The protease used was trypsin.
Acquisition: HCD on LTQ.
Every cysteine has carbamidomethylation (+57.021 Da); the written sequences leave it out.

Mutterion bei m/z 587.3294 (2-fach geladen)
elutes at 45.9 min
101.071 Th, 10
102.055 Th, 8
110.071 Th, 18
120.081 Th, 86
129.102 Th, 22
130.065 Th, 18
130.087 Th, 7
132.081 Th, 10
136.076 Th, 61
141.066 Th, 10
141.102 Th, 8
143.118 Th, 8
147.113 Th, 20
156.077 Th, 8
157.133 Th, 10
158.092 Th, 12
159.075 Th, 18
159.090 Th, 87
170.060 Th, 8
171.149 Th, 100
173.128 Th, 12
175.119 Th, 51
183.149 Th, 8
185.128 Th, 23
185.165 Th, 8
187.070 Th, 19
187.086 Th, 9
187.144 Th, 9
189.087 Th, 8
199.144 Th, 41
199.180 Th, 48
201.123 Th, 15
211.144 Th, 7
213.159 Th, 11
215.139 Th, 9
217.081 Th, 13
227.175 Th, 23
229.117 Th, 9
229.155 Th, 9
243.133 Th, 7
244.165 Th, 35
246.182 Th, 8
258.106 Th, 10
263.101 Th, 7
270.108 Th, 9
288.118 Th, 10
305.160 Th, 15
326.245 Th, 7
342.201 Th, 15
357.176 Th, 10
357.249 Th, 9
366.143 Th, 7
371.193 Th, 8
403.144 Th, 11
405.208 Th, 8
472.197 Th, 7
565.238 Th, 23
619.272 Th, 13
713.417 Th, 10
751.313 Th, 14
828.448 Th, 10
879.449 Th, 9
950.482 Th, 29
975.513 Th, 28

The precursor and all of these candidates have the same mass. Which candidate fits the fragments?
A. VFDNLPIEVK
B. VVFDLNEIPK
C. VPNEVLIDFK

B, VVFDLNEIPK. Number of matched b and y ions: 2 for A, 7 for B and 1 for C.

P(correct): 99%
Identified fragments:
147.113 y(1)
244.165 y(2)
357.249 y(3)
713.417 y(6)
828.448 y(7)
975.513 y(8)
199.144 b(2)
129.102 y(1)-18
130.087 y(1)-17
171.149 a(2)
357.176 internal-LNE
102.055 immonium E
120.081 immonium F